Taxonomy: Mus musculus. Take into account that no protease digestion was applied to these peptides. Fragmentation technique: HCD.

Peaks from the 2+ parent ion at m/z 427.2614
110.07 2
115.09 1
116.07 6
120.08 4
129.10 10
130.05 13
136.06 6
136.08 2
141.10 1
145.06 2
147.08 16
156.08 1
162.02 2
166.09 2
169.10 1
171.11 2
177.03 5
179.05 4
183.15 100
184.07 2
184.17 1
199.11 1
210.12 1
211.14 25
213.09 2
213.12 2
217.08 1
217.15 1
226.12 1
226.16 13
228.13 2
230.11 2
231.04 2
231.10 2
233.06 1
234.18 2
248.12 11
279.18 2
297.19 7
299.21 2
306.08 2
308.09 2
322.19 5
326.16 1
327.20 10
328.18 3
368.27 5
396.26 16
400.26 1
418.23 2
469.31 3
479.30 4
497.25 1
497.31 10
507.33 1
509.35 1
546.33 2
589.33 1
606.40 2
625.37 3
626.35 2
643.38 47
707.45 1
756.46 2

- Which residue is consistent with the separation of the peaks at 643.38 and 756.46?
  The peaks are 113.08 apart, matching leucine or isoleucine (L/I) with residue mass 113.08.

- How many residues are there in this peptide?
  8 residues.

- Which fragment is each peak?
  147.08 → y1 +Q
248.12 → y2 +T
418.23 → y4 +AV
546.33 → y5 +K
643.38 → y6 +P
322.19 → y6(2+)
756.46 → y7 +L
211.14 → b2 +PL
507.33 → b5 +PKA
606.40 → b6 +V
707.45 → b7 +T
130.05 → y1-NH3
230.11 → y2-H2O
231.10 → y2-NH3
625.37 → y6-H2O
626.35 → y6-NH3
183.15 → a2
171.11 → AV internal
226.16 → PK internal
297.19 → PKA internal
299.21 → KAV internal
396.26 → PKAV internal
400.26 → KAVT internal
497.31 → PKAVT internal

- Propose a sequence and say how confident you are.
  PLPKAVTQ
Confidence: secure

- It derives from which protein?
  Heat shock protein beta-1 (Hspb1, P14602), residues 172 to 179.

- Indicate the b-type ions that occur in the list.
  b2, b5, b6 and b7.